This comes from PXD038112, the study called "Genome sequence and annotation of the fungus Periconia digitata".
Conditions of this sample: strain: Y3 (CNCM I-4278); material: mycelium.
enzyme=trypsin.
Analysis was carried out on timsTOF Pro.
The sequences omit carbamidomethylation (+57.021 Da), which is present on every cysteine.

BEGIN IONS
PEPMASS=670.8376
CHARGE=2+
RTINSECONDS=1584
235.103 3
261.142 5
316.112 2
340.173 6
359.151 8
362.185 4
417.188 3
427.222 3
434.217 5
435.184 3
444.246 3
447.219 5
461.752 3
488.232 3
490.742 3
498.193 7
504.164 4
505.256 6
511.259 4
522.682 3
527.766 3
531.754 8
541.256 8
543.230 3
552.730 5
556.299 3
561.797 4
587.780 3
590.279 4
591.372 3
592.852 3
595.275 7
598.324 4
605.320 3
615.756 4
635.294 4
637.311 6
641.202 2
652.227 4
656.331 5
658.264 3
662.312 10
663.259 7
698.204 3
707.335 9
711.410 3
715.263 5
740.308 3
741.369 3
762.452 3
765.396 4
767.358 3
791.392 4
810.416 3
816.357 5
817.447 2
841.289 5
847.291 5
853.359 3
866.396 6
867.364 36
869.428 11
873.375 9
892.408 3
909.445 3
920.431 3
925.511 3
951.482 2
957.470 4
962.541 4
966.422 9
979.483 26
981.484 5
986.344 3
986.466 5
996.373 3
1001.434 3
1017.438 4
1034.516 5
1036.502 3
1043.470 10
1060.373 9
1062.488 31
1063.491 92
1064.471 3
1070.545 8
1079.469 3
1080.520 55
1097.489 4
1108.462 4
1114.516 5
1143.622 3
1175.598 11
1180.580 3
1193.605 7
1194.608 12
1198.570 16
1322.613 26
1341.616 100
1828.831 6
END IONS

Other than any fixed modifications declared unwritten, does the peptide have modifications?
No, none to report.

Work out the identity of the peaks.
y2 +LE	261.142
y3 +T	362.185
y6 +HEL	741.369
y7 +Q	869.428
y10 +ESI	1198.570
b4	359.151
b8	866.396
b9 +L	979.483
b10 +T	1080.520
b11 +L	1193.605
y10-H2O	1180.580
b10-NH3	1063.491
b10-H2O++	531.754
b11-H2O	1175.598
a9	951.482
prec-NH3++	662.312

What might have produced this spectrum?
- AAESIQHELTLE - 0.99

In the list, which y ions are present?
y2, y3, y6, y7 and y10.